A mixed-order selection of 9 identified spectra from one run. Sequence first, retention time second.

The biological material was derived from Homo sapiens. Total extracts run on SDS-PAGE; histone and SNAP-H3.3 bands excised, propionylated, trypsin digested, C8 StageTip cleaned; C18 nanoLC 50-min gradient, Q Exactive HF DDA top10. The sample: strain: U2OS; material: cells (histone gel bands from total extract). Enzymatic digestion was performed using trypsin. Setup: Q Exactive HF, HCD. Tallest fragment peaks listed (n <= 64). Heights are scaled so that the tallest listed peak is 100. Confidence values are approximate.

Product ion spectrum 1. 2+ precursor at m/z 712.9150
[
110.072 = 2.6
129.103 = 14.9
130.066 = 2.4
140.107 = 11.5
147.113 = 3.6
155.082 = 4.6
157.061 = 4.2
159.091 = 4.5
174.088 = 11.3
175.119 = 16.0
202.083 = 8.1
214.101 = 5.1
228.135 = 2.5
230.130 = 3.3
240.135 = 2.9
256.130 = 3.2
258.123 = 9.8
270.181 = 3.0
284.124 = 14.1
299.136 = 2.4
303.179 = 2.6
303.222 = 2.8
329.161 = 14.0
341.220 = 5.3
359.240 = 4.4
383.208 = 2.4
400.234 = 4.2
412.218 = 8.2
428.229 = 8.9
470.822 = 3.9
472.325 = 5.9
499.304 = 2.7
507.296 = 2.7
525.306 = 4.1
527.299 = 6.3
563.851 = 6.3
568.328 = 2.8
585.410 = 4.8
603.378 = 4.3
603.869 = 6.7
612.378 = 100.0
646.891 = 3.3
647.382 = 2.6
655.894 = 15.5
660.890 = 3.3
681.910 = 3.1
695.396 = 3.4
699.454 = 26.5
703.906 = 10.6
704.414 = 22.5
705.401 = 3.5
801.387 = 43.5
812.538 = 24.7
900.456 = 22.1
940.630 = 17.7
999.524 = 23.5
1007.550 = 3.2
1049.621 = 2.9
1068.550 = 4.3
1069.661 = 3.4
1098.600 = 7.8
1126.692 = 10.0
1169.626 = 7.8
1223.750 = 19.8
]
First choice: NSPGEKINLLK[Propionyl]R (90%)
Annotated peaks:
175.119: y1
359.240: y2
472.325: y3
585.410: y4
699.454: y5
812.538: y6
940.630: y7
470.822: y7^2
1126.692: y9
563.851: y9^2
1223.750: y10
612.378: y10^2
655.894: y11^2
202.083: b2
299.136: b3
603.378: y10-18^2
603.869: y10-17^2
646.891: y11-18^2
647.382: y11-17^2
174.088: a2
703.906: prec-18^2
155.082: int PG
228.135: int IN
284.124: int PGE
341.220: int INL
412.218: int PGEK
525.306: int PGEKI
Retention time: 47.3 min

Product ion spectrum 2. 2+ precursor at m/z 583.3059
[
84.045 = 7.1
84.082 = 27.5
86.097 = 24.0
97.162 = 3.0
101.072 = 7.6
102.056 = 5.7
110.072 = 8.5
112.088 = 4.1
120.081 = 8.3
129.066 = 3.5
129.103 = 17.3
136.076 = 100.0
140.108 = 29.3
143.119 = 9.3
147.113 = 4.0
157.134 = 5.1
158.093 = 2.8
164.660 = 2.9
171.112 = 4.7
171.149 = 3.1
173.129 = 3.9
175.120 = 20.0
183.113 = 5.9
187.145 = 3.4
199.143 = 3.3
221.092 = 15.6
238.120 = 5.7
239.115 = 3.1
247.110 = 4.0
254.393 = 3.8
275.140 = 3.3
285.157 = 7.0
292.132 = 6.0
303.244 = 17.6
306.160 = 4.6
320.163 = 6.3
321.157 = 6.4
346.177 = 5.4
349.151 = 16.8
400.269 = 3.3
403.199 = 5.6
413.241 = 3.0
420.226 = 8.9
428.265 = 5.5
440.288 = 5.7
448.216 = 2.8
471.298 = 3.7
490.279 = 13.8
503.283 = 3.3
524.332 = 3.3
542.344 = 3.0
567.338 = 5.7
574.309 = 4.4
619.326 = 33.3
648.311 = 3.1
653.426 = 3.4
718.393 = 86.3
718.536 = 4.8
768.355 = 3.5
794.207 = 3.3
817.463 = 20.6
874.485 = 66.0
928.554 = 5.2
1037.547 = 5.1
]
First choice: GAYGVVEK[Propionyl]MR (90%)
Annotated peaks:
175.120: y1
306.160: y2
490.279: y3
619.326: y4
718.393: y5
817.463: y6
874.485: y7
1037.547: y8
129.066: b2
292.132: b3
349.151: b4
448.216: b5
158.093: y1-17
101.072: a2
321.157: a4
420.226: a5
574.309: prec-18^2
171.149: int VV-28
199.143: int VV
221.092: int YG
320.163: int YGV
413.241: int VEK[Propionyl]
84.045: immonium E-18
102.056: immonium E
112.088: immonium R-17
136.076: immonium Y
Retention time: 48.5 min

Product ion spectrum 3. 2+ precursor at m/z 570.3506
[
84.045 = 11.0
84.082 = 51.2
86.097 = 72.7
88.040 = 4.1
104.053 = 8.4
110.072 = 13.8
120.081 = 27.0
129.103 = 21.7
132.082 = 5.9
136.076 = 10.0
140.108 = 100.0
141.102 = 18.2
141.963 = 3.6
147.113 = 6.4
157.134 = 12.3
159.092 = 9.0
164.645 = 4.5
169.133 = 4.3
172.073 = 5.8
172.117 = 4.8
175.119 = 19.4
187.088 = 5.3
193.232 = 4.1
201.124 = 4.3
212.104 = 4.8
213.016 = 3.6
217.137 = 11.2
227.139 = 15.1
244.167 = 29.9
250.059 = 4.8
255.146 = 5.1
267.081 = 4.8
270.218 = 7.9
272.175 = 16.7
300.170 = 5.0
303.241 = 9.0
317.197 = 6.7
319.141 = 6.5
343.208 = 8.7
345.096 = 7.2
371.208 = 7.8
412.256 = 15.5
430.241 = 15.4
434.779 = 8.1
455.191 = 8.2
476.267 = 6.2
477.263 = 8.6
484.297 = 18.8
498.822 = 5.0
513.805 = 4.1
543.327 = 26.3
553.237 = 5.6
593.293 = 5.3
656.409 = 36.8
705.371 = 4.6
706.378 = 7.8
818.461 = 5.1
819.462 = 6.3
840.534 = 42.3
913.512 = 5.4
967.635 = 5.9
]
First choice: LWK[Propionyl]LLSPAR (90%)
Annotated peaks:
175.119: y1
343.208: y3
430.241: y4
543.327: y5
656.409: y6
840.534: y7
513.805: y8^2
300.170: b2
484.297: b3
412.256: y7-17^2
272.175: a2
86.097: immonium L/I
159.092: immonium W
Retention time: 60.1 min

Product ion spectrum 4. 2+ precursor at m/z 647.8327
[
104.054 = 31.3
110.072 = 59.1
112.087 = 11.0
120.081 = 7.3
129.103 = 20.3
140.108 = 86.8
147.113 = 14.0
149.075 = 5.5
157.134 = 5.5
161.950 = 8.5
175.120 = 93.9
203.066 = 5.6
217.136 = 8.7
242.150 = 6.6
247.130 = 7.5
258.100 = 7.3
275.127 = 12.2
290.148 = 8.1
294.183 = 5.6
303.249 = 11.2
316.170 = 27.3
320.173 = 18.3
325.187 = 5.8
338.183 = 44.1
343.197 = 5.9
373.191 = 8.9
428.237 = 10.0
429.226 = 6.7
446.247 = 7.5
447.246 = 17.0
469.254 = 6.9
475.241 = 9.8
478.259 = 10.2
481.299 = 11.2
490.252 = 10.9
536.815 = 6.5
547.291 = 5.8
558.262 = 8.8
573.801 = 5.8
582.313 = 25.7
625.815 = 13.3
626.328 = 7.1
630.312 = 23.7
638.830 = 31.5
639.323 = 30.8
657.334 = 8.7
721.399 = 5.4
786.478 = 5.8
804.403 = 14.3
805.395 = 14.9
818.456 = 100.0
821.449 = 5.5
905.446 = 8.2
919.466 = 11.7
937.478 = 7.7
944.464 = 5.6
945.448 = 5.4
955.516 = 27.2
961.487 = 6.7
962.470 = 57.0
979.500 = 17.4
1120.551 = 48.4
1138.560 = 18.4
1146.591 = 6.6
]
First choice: MK[Propionyl]GTFVERDR (90%)
Annotated peaks:
175.120: y1
290.148: y2
446.247: y3
979.500: y8
490.252: y8^2
582.313: y9^2
316.170: b2
373.191: b3
1120.551: b9
428.237: y3-18
429.226: y3-17
558.262: y4-17
657.334: y5-17
804.403: y6-17
905.446: y7-17
961.487: y8-18
962.470: y8-17
1146.591: y9-17
573.801: y9-17^2
638.830: prec-18^2
639.323: prec-17^2
242.150: int K[Propionyl]G
325.187: int K[Propionyl]GT-18
343.197: int K[Propionyl]GT
104.054: immonium M
112.087: immonium R-17
120.081: immonium F
Retention time: 39.7 min

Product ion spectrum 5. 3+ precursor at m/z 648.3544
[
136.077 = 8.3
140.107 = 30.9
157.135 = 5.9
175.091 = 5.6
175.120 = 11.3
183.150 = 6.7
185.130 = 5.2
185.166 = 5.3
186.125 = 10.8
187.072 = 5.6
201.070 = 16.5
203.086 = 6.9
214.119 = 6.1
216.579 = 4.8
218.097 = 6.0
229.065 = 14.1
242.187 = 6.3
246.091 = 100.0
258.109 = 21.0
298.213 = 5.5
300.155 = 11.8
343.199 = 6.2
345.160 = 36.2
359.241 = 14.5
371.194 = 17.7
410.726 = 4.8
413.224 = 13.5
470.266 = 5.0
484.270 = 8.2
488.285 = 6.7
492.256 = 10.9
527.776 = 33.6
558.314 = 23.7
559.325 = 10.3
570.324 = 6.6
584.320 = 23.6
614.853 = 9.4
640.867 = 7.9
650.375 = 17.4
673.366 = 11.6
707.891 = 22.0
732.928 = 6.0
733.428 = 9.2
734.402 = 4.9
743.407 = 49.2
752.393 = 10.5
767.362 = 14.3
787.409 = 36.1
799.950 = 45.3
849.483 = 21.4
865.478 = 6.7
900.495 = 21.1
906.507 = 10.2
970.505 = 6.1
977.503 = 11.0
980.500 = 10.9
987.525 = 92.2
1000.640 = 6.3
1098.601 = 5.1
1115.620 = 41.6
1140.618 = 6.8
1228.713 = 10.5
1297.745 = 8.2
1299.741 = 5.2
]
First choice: MNVLADALKSINNAEK[Propionyl]R (90%)
Annotated peaks:
175.120: y1
359.241: y2
488.285: y3
559.325: y4
673.366: y5
787.409: y6
900.495: y7
987.525: y8
1115.620: y9
558.314: y9^2
1228.713: y10
614.853: y10^2
1299.741: y11
650.375: y11^2
707.891: y12^2
743.407: y13^2
799.950: y14^2
849.483: y15^2
906.507: y16^2
246.091: b2
345.160: b3
970.505: y8-17
1098.601: y9-17
734.402: y13-18^2
229.065: b2-17
218.097: a2
157.135: int LA-28
185.130: int LA
186.125: int NV-28
187.072: int AD
214.119: int NV
242.187: int LK
258.109: int ADA
300.155: int LAD
371.194: int LADA
Retention time: 62.0 min

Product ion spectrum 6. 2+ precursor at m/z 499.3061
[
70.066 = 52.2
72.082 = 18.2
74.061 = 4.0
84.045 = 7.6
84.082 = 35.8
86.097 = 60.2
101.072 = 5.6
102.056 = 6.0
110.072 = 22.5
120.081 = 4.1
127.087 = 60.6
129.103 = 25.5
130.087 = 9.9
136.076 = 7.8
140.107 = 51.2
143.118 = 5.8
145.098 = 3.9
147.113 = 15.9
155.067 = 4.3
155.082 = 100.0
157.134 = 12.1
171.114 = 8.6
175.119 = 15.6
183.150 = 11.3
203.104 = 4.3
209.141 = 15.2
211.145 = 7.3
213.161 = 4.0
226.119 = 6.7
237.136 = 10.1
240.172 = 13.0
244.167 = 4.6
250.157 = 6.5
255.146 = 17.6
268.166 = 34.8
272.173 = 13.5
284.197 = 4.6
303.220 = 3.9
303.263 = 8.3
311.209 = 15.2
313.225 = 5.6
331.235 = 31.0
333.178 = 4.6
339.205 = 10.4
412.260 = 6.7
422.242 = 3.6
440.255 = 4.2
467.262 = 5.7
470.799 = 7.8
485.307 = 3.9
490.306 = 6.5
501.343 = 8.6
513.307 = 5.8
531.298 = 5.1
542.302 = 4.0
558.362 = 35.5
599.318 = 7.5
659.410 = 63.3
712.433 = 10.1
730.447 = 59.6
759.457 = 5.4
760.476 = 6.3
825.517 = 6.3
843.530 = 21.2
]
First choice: GPLATGGIK[Propionyl]K (90%)
Annotated peaks:
147.113: y1
331.235: y2
501.343: y4
558.362: y5
659.410: y6
730.447: y7
843.530: y8
470.799: y9^2
155.082: b2
268.166: b3
339.205: b4
440.255: b5
129.103: y1-18
130.087: y1-17
313.225: y2-18
712.433: y7-18
825.517: y8-18
250.157: b3-18
422.242: b5-18
127.087: a2
240.172: a3
311.209: a4
412.260: a5
490.306: prec-18^2
143.118: int GI-28
171.114: int GI
183.150: int PL-28
211.145: int PL
70.066: immonium P
74.061: immonium T
84.082: immonium K-17
86.097: immonium L/I
Retention time: 42.0 min

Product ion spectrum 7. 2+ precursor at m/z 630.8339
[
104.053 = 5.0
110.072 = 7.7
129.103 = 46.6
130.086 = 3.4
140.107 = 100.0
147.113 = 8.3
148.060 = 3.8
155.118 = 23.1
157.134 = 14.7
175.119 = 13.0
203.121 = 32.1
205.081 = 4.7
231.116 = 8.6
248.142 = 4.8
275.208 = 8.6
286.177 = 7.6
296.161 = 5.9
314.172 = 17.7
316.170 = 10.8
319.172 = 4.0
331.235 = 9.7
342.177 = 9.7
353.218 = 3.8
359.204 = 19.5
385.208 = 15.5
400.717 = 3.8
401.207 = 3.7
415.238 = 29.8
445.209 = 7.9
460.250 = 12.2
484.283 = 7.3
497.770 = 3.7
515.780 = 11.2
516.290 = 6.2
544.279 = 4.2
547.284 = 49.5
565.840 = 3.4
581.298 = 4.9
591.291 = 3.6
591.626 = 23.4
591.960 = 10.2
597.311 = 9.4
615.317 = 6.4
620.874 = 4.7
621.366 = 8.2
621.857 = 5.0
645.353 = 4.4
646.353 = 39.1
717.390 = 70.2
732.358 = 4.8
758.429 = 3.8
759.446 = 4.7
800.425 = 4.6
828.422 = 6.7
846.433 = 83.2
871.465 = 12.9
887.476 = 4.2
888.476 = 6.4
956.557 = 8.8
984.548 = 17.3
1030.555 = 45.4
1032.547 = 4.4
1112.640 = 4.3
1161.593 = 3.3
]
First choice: VMK[Propionyl]EAVSTPSR (90%)
Annotated peaks:
175.119: y1
359.204: y3
460.250: y4
547.284: y5
646.353: y6
717.390: y7
846.433: y8
1030.555: y9
515.780: y9^2
1161.593: y10
581.298: y10^2
231.116: b2
415.238: b3
544.279: b4
615.317: b5
342.177: y3-17
828.422: y8-18
597.311: b5-18
203.121: a2
286.177: int K[Propionyl]E-28
296.161: int K[Propionyl]E-18
314.172: int K[Propionyl]E
316.170: int MK[Propionyl]
385.208: int K[Propionyl]EA
445.209: int MK[Propionyl]E
104.053: immonium M
Retention time: 38.9 min

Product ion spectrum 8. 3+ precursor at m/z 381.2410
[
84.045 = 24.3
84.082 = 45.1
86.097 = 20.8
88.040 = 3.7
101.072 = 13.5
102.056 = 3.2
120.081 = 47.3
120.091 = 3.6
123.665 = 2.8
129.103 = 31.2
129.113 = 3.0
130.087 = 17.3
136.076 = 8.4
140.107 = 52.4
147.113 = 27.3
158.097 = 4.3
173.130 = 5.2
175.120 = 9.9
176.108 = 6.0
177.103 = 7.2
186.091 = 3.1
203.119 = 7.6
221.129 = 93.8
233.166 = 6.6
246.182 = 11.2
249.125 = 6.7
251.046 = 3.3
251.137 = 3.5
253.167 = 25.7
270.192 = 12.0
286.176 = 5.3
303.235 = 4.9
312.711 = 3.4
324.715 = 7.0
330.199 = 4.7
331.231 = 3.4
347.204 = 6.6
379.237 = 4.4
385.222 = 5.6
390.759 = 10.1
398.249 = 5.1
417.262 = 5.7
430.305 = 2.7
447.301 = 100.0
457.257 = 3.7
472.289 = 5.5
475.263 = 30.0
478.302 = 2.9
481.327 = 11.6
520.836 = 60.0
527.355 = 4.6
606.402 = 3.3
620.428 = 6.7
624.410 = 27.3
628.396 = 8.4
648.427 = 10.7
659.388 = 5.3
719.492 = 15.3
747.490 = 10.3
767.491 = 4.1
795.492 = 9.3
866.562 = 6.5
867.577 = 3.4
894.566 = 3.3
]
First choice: TFLRPPK[Propionyl]VK (90%)
Annotated peaks:
147.113: y1
246.182: y2
430.305: y3
527.355: y4
624.410: y5
312.711: y5^2
390.759: y6^2
447.301: y7^2
520.836: y8^2
249.125: b2
129.103: y1-18
130.087: y1-17
221.129: a2
270.192: int LR
379.237: int PPK[Propionyl]
417.262: int FLR
478.302: int PPK[Propionyl]V
84.082: immonium K-17
86.097: immonium L/I
120.081: immonium F
129.113: immonium R
Retention time: 46.5 min

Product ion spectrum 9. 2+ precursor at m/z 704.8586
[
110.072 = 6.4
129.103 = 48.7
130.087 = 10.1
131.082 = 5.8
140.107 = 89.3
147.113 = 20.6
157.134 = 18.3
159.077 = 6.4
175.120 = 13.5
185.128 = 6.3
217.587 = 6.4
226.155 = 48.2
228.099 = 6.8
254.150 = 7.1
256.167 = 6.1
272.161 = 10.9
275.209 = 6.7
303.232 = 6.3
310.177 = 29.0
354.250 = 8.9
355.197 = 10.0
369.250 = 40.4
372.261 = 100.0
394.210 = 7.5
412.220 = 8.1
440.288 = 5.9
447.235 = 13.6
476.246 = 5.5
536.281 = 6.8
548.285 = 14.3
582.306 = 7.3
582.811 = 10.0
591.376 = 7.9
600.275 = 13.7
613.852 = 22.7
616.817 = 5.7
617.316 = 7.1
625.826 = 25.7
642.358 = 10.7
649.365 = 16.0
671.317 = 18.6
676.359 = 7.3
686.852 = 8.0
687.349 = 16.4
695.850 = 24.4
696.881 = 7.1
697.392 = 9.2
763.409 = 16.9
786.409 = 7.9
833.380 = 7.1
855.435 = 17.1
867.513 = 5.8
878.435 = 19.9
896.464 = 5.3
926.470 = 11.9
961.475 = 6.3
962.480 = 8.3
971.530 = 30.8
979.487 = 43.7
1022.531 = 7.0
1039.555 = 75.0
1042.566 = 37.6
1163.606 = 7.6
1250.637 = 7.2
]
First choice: GTSK[Propionyl]TDSKTHYK (90%)
Annotated peaks:
147.113: y1
310.177: y2
447.235: y3
548.285: y4
763.409: y6
878.435: y7
979.487: y8
1163.606: y9
582.306: y9^2
1250.637: y10
625.826: y10^2
159.077: b2
962.480: b9
129.103: y1-18
130.087: y1-17
961.475: y8-18
616.817: y10-18^2
617.316: y10-17^2
228.099: b3-18
412.220: b4-18
131.082: a2
695.850: prec-18^2
110.072: immonium H
582.811: y9^2 M+1
Retention time: 26.8 min